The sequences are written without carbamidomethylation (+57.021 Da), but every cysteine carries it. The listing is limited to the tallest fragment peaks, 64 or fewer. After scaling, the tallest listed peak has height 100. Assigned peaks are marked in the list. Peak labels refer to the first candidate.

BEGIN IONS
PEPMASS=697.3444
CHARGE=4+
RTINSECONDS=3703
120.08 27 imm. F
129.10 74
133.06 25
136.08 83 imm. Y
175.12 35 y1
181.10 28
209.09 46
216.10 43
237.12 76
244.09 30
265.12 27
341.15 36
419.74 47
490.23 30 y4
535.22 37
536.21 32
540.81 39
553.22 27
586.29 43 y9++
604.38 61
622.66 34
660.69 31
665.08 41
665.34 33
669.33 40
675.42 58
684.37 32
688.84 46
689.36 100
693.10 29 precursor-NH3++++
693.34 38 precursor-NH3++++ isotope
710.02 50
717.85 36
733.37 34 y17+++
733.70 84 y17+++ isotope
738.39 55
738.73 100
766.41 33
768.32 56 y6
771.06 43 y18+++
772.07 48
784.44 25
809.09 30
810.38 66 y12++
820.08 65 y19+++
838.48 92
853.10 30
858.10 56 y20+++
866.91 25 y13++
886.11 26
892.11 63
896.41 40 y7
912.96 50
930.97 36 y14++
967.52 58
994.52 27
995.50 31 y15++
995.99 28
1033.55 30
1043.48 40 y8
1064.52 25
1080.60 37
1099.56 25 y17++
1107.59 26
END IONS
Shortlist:
1. [Acetyl]-ATNFLAHEKIWFDKFKYDDAER (85%)
2. ATNFLAHEK[Acetyl]IWFDKFKYDDAER (10%)
Mods: acetylation on the N-terminus | Formula: C130H184N32O37 | Monoisotopic mass: 2785.3500 Da | Share of listed intensity explained: 32% | Backbone bonds with an ion: 14 of 21 | Protein's organism: Homo sapiens | Precursor neutral mass: 2785.348 Da | Residues whose order the peaks leave open: A1-T2, A6-H7, W11-D13, Y17-D18, D19-E21
Probably co-isolated: EPDQTFSLNRDLTGELEYATKISR (4+), giving 604.38 = y5; 675.42 = y6; 838.48 = y7; 967.52 = y8

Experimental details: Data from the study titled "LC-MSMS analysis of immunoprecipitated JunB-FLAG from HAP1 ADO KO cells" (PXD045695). The sample was prepared from Homo sapiens. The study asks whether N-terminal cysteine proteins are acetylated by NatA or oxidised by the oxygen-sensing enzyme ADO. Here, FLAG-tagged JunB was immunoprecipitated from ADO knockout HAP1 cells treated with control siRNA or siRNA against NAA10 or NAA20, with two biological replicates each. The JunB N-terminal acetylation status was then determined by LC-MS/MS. The sample: strain: HAP1; material: cells; genotype: ADO knockout, transfected with JUNB-FLAG plasmid; health: chronic myelogenous leukemia derived cell line; treatment: non-targeting control siRNA; dose: 25 nM siRNA; medium: IMDM; extract: JUNB-FLAG immunoprecipitation (Flag-Trap), Arg-C digest. Tandem mass spectra were obtained on Orbitrap Eclipse by means of HCD fragmentation.